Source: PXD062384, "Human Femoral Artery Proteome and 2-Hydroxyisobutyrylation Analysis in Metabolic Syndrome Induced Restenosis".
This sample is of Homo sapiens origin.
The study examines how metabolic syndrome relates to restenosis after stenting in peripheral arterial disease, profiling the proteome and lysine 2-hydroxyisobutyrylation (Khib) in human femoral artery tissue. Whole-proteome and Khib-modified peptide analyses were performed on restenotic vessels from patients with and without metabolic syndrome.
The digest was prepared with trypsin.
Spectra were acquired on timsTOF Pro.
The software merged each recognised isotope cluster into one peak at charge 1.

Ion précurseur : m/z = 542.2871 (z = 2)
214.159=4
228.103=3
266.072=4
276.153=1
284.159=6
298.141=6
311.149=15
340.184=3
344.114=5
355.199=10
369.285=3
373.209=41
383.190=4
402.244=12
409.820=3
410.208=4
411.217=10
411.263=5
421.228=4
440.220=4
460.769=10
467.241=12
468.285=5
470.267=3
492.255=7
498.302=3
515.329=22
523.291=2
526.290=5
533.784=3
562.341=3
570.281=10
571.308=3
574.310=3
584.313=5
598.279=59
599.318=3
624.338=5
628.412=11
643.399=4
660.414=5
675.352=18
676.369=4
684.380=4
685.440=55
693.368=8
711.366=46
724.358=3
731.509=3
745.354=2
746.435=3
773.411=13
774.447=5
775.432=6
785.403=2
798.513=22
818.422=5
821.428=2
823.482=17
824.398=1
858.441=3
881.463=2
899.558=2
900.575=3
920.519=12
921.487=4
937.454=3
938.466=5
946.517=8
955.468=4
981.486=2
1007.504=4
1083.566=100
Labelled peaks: 276.153 (y(2)); 373.209 (y(3)); 773.411 (y(7)); 311.149 (b(2)); 467.241 (b(4)); 598.279 (b(5)); 711.366 (b(6)); 937.454 (b(8)); 355.199 (y(3)-H2O); 468.285 (y(4)-H2O); 599.318 (y(5)-H2O); 693.368 (b(6)-H2O); 570.281 (a(5)); 1083.566 (parent); 340.184 (internal LPE)
Call: (+26)-HFVGMLPEK - weak